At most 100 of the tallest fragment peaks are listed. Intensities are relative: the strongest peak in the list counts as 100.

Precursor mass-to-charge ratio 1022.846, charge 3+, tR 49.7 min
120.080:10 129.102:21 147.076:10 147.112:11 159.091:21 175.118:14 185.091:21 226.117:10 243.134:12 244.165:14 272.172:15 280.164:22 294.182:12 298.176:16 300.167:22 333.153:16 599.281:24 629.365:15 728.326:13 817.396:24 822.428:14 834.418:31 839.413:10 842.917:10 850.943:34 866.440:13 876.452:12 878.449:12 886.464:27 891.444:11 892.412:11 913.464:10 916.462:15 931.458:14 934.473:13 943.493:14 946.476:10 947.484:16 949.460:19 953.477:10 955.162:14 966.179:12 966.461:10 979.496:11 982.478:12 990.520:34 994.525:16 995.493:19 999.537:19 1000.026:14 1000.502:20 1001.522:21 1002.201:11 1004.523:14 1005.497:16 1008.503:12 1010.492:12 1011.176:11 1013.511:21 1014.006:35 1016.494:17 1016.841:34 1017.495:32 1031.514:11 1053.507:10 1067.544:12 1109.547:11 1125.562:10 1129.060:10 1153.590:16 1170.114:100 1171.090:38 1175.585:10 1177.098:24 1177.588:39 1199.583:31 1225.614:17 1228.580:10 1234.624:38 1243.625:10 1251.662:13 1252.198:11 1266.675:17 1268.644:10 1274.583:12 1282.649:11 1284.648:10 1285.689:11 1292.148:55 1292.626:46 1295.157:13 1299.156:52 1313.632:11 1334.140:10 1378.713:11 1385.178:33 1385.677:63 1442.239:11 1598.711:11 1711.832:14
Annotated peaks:
* 147.112 = y1
* 244.165 = y2
* 629.365 = y12(2+)
* 822.428 = y16(2+)
* 850.943 = y17(2+)
* 886.464 = y18(2+)
* 999.537 = y20(2+)
* 1170.114 = y23(2+)
* 1234.624 = y24(2+)
* 1292.148 = y25(2+)
* 1385.178 = y26(2+)
* 185.091 = b2
* 298.176 = b3
* 599.281 = b5
* 728.326 = b6
* 129.102 = y1-H2O
* 934.473 = y19-NH3(2+)
* 1225.614 = y24-H2O(2+)
* 280.164 = b3-H2O
* 1016.841 = parent-H2O(3+)
* 226.117 = AGP internal
* 159.091 = immonium W
* 1385.677 = y26(2+) isotope
Possible sequences: {"PSIWDEPEDLLAGPSSDLRAEGTVISSPK": 0.90}
PTMs: none
Elemental formula: C134H212N34O48
Calculated monoisotopic mass: 3065.5193 Da
Cleavages seen: 12 of 28
Measured neutral mass: 3065.516 Da
Residues whose order the peaks leave open: P1-S2, P7-D9, P14-D17, L18-S27

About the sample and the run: Recorded for this sample: run type: standard. Fragmentation was carried out by HCD. Sample: chemically synthesised peptides.